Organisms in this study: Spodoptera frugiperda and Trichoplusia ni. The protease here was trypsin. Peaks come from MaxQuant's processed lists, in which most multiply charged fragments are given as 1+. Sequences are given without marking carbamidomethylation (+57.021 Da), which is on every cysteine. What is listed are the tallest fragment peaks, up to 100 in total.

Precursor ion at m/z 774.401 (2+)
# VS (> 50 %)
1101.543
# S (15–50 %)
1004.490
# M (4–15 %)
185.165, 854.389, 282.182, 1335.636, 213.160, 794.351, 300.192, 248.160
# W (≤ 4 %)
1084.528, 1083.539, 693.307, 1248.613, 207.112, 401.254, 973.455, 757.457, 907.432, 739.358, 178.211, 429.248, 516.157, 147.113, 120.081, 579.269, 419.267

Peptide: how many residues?
A total of 14 residues.

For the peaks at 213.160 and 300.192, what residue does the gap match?
With a residue mass of 87.032, serine (S) matches the gap of 87.032.

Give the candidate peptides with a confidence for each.
VISFPPITNSEDTK
Conf.: 99%

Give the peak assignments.
120.081 imm F; 147.113 y1; 185.165 a2; 213.160 b2; 248.160 y2; 282.182 b3-H2O; 300.192 b3; 429.248 b4-H2O; 579.269 y5; 693.307 y6; 794.351 y7; 907.432 y8; 1004.490 y9; 1083.539 y10-H2O; 1084.528 y10-NH3; 1101.543 y10; 1248.613 y11; 1335.636 y12

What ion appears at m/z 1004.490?
The peak at m/z 1004.490 is y9: the last 9 residues (PITNSEDTK), charge 1+.

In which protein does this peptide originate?
DNA repair and recombination protein RAD54-like (SFRICE_007831, A0A2H1VXF0, Spodoptera frugiperda), residues 425 to 438 (not unique: other genes encoding it, 2).